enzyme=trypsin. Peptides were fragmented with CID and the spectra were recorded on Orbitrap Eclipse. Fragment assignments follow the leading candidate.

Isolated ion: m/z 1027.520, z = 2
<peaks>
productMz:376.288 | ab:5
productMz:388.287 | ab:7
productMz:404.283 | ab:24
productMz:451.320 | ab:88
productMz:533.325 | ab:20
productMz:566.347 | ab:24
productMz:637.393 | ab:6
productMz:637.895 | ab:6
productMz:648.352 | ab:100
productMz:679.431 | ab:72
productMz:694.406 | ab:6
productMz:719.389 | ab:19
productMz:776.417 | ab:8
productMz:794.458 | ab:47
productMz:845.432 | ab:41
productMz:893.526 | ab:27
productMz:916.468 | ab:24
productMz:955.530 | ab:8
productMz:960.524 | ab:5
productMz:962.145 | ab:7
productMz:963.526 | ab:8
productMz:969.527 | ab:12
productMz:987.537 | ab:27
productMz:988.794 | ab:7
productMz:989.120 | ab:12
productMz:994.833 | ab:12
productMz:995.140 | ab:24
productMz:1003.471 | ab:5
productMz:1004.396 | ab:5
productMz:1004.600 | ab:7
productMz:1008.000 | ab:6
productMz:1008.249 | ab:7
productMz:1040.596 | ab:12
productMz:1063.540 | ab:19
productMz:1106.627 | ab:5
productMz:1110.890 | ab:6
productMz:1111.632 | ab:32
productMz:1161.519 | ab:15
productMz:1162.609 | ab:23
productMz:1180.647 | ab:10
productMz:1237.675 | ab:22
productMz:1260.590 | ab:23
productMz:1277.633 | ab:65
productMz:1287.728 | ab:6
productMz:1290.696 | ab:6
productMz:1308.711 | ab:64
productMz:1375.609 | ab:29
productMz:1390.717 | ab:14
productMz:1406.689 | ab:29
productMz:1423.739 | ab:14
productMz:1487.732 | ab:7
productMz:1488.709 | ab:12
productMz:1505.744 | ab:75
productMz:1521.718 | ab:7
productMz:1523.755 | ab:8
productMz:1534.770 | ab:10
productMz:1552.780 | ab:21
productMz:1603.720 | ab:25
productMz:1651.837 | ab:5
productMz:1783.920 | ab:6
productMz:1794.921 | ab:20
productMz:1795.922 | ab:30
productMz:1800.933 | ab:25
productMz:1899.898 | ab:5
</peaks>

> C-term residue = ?
Lysine, i.e. K.

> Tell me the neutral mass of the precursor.
The expression (m/z − 1.00728) × 2 evaluates to 2053.025 Da.

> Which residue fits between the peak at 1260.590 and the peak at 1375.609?
Measured gap 115.019 versus residue mass 115.027: a match to aspartate (D).

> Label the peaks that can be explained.
- 451.32: y1
- 566.35: y2
- 679.43: y3
- 794.46: y4
- 893.53: y5
- 1040.60: y6
- 1111.63: y7
- 1406.69: y10
- 1521.72: y11
- 404.28: b1
- 533.33: b2
- 648.35: b3
- 719.39: b4
- 776.42: b5
- 1161.52: b8
- 1260.59: b9
- 1375.61: b10
- 1603.72: b12
- 1180.65: y8-H3PO4
- 1237.68: y9-H3PO4
- 1308.71: y10-H3PO4
- 1423.74: y11-H3PO4
- 1552.78: y12-H3PO4
- 845.43: b6-H3PO4
- 916.47: b7-H3PO4
- 1063.54: b8-H3PO4
- 1162.61: b9-H3PO4
- 1277.63: b10-H3PO4
- 1390.72: b11-H3PO4
- 1505.74: b12-H3PO4
- 376.29: a1

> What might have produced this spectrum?
[TMTpro]-VEDAGS[Phospho]AFVDLDK[TMTpro]
Certainty: secure